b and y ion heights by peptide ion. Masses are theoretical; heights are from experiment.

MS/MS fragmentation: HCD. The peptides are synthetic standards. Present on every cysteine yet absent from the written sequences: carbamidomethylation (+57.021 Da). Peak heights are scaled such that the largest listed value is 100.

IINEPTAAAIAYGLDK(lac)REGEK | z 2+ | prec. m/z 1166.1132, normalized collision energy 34
147.113 12 y1
227.175 47 b2
333.177 15 y3
341.218 79 b3
470.261 20 b4
818.437 100 y6
931.486 16 y17++
933.464 15 y7
1103.569 65 y9
1266.632 36 y10
1337.670 67 y11
1450.754 42 y12
1521.791 57 y13
1592.828 31 y14
1663.865 17 y15
1861.965 24 y17

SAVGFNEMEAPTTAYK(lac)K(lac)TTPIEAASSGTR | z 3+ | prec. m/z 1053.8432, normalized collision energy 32
159.076 4 b2
175.119 7 y1
258.145 3 b3
276.167 2 y2
315.166 3 b4
333.188 7 y3
420.220 9 y4
446.230 2 y9++
462.235 3 b5
494.757 14 y10++
507.252 11 y5
545.280 3 y11++
576.278 1 b6
578.289 10 y6
649.326 12 y7
695.862 4 y13++
705.320 4 b7
778.369 15 y8
795.920 1 y14++
836.361 4 b8
877.452 2 y15++
885.406 1 b16++
891.453 4 y9
963.494 1 y17++
965.403 4 b9
988.506 100 y10
1014.018 1 y18++
1036.440 15 b10
1062.545 6 y19++
1089.553 36 y11
1098.063 2 y20++
1133.493 1 b11
1190.601 36 y12
1234.541 1 b12
1291.620 4 b23++
1292.626 5 y23++
1335.589 1 b13
1390.717 15 y13
1406.626 5 b14
1569.689 3 b15
1590.833 5 y14
1753.897 1 y15
1769.805 2 b16
1824.934 1 y16

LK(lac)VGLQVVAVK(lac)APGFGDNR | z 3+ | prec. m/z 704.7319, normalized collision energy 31
145.085 9 y2++
175.119 40 y1
304.643 2 y5++
314.207 18 b2
333.154 2 y6++
381.680 10 y7++
405.758 8 b7++
413.276 10 b3
455.292 36 b8++
470.297 3 b4
490.811 12 b9++
540.345 7 b10++
608.279 10 y5
665.300 11 y6
701.378 7 y13++
711.440 15 b6
762.353 100 y7
810.508 35 b7
833.390 50 y8
909.577 3 b8
980.614 34 b9
1033.506 2 y9
1079.682 11 b10
1203.612 7 y11

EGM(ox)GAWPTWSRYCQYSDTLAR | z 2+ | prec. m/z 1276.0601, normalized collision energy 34
175.119 100 y1
246.156 40 y2
359.240 21 y3
460.288 80 y4
575.315 28 y5
863.859 12 b14++

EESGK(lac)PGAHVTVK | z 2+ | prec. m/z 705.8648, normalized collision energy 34
147.113 6 y1
246.181 2 y2
259.092 7 b2
346.124 2 b3
347.229 7 y3
403.146 1 b4
404.737 6 y8++
446.297 5 y4
504.795 2 y9++
533.306 1 y10++
576.822 3 y11++
583.356 5 y5
603.262 3 b5
632.812 1 b12++
654.393 2 y6
711.415 5 y7
808.468 100 y8
965.432 2 b9
1008.584 3 y9
1064.501 1 b10
1065.605 5 y10
1152.637 9 y11
1165.548 8 b11
1264.617 1 b12

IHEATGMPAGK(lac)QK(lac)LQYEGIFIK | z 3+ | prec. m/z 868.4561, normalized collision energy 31
147.113 25 y1
204.136 1 y3++
226.119 7 b4++
251.150 16 b2
260.197 9 y2
370.673 1 b7++
380.193 9 b3
407.265 32 y3
419.200 1 b8++
451.230 6 b4
483.229 1 b10++
499.271 3 y8++
520.349 3 y4
552.278 6 b5
555.813 1 y9++
577.371 21 y5
583.287 2 b11++
609.299 13 b6
647.316 2 b12++
655.871 1 y10++
706.413 13 y6
740.340 44 b7
747.375 9 b13++
803.917 1 b14++
819.959 3 y12++
837.392 1 b8
848.469 1 y13++
867.946 5 b15++
869.477 100 y7
908.429 13 b9
932.514 10 y15++
965.451 4 b10
997.535 20 y8
998.035 1 y16++
1026.545 1 y17++
1042.510 1 b18++
1077.069 1 y18++
1110.619 23 y9
1165.567 11 b11
1172.586 1 b20++
1293.626 8 b12
1310.735 13 y10
1438.794 6 y11
1493.742 2 b13
1606.826 3 b14
1695.932 1 y13
1734.884 1 b15
1766.969 1 y14